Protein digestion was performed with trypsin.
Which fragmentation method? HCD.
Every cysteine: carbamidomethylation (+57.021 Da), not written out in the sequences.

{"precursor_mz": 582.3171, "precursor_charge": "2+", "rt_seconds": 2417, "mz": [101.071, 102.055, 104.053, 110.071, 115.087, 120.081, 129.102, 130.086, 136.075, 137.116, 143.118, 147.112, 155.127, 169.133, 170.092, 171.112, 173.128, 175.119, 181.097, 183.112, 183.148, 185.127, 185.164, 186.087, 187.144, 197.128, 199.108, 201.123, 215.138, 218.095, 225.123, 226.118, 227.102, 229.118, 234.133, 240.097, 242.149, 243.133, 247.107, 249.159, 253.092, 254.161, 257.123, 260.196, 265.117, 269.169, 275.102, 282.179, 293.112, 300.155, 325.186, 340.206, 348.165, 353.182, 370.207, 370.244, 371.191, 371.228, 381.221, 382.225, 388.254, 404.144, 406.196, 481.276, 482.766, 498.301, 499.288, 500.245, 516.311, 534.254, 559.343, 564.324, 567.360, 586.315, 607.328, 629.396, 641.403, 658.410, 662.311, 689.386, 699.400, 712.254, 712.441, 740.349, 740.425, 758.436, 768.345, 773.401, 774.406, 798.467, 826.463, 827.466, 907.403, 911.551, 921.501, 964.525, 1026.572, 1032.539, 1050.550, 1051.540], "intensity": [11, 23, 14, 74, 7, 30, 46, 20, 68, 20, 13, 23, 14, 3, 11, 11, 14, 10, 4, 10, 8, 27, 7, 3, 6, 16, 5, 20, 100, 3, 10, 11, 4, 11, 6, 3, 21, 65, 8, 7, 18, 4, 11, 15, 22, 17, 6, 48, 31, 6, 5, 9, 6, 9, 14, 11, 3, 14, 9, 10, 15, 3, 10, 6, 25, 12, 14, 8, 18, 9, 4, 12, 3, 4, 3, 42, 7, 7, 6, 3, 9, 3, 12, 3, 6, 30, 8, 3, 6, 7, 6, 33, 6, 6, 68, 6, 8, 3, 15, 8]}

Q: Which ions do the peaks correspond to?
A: 101.07 = imm. Q, 102.06 = imm. E, 129.10 = y1-18, 130.09 = y1-17, 136.08 = imm. Y, 147.11 = y1, 215.14 = a2, 225.12 = b2-18, 243.13 = b2, 260.20 = y2, 353.18 = internal EIQ-18, 370.21 = internal IQQ, 370.24 = y3-18, 371.19 = internal EIQ, 371.23 = y3-17, 388.25 = y3, 406.20 = b3, 498.30 = y4-18, 499.29 = y4-17, 516.31 = y4, 534.25 = internal YEIQ, 629.40 = y5, 740.43 = y6-18, 758.44 = y6, 921.50 = y7, 1032.54 = y8-18, 1050.55 = y8

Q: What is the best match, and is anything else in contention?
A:
1) LEYEIQQLK - high